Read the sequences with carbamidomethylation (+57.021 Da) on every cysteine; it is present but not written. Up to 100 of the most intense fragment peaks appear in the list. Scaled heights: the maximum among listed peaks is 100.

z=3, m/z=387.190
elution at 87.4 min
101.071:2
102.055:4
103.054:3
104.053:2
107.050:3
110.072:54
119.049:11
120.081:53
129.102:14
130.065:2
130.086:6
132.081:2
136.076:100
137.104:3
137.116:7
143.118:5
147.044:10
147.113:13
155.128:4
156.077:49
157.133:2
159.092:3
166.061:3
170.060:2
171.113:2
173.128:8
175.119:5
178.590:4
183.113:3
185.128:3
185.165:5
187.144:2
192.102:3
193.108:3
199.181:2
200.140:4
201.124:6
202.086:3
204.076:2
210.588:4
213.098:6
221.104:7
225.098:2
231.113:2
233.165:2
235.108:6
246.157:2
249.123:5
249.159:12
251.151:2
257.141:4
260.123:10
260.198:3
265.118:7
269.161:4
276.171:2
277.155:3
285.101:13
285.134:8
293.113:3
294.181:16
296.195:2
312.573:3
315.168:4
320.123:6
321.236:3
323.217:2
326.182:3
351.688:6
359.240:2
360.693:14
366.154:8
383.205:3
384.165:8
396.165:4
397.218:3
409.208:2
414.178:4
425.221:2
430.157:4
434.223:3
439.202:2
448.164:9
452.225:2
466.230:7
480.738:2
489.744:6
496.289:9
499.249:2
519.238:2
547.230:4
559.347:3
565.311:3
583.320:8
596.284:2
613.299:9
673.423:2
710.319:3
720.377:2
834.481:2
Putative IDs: {"YEFHSLNIH": "firm, 99%"}
Modifications: none
Formula: C54H74N14O15
Calculated mass: 1158.5458 Da
Matched intensity: 54%
Species: Homo sapiens
Precursor neutral mass: 1158.548 Da
Order taken from the database: Y1-E2
Annotation: 102.055 E immonium, 110.072 H immonium, 120.081 F immonium, 136.076 Y immonium, 156.077 y1, 173.128 int(SL-CO), 183.113 int(SL-H2O), 201.124 int(SL), 225.098 int(HS), 251.151 y2-H2O, 257.141 int(FH-CO), 265.118 a2, 269.161 y2, 285.134 int(FH), 293.113 b2, 315.168 int(SLN), 351.688 y6-H2O++, 360.693 y6++, 383.205 y3, 396.165 int(EFH-H2O), 414.178 int(EFH), 425.221 y7-H2O++, 434.223 y7++, 452.225 int(HSLN), 489.744 y8-H2O++, 496.289 y4, 565.311 y5-H2O, 583.320 y5, 720.377 y6

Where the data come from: The sample is from Homo sapiens. The sample: material: formalin-fixed paraffin-embedded tumor tissue; clinical group: diffuse large B-cell lymphoma; mixed: patient tumor and super-SILAC cell line standard; extract: tryptic peptides, strong anion exchange fractionation. Precursors were fragmented using HCD.